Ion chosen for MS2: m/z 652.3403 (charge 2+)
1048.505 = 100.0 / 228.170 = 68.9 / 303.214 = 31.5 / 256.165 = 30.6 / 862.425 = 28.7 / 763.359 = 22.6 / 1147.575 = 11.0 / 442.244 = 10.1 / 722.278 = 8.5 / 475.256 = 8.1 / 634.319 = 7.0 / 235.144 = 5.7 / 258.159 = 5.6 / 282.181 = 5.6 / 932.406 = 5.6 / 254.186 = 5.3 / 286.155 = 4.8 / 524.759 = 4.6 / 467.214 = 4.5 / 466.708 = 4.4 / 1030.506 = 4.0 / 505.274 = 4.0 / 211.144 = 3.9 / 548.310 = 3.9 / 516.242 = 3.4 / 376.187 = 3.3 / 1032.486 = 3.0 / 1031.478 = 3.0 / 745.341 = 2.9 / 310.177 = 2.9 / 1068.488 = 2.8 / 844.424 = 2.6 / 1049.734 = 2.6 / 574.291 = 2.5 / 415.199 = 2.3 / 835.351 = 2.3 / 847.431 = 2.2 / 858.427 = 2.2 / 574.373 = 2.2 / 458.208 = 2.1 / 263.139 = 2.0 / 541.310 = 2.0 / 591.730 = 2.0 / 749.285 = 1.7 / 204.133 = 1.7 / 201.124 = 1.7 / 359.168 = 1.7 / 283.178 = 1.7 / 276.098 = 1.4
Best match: (cam)-VVWVEESDKR
Confidence in the match: 80%
Close rivals: none of these, probability 20%
Neutral mass: 1302.666 Da
Ion assignments:
y(8)+ 1048.51
a(2)+ 228.17
y(2)+ 303.21
b(2)+ 256.17
y(7)+ 862.43
y(6)+ 763.36
y(9)+ 1147.58
b(3)+ 442.24
y(5)+ 634.32
int VW-CO 258.16
int VW 286.16
y(8)++ 524.76
y(4)+ 505.27
y(8)-NH3++ 516.24
y(8)-NH3+ iso1 1032.49
y(8)-NH3+ 1031.48
y(6)-H2O+ 745.34
y(7)-H2O+ 844.42
y(9)++ 574.29
int WVE 415.20
b(4)+ 541.31

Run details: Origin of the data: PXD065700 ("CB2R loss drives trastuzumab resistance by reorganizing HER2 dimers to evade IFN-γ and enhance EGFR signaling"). This sample is of Homo sapiens origin. The sample: strain: HEK293T; material: cells; genotype: HER2 overexpression. The protease here was trypsin. Spectra from Q Exactive, fragmentation method HCD.